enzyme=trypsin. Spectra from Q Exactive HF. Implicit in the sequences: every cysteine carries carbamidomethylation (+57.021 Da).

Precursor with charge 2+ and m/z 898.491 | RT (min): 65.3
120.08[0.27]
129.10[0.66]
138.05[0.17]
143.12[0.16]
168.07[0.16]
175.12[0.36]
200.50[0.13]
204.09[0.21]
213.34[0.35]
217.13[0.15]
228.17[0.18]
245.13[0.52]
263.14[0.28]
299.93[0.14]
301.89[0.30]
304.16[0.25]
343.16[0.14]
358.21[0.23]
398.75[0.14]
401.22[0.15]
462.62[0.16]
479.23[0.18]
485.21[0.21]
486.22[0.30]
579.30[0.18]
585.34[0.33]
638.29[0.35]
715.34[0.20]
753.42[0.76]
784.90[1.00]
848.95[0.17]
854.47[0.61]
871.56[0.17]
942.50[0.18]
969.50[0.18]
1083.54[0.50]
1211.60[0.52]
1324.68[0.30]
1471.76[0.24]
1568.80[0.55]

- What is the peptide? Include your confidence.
  VKPFLQNDTPAPAIER, 99%

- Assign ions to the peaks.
  - 120.08: immonium F
- 175.12: y1+
- 217.13: internal PF-CO
- 228.17: b2+
- 245.13: internal PF
- 304.16: y2+
- 358.21: internal PFL
- 585.34: y5+
- 715.34: internal PFLQND
- 753.42: y7+
- 784.90: y14++
- 848.95: y15++
- 854.47: y8+
- 942.50: b8+
- 969.50: y9+
- 1083.54: y10+
- 1211.60: y11+
- 1324.68: y12+
- 1471.76: y13+
- 1568.80: y14+

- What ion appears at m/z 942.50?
  mz=942.50; ion=b8+; description=the first 8 residues (VKPFLQND), charge 1+

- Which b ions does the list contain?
  b2 and b8.

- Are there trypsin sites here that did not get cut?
  Zero missed sites.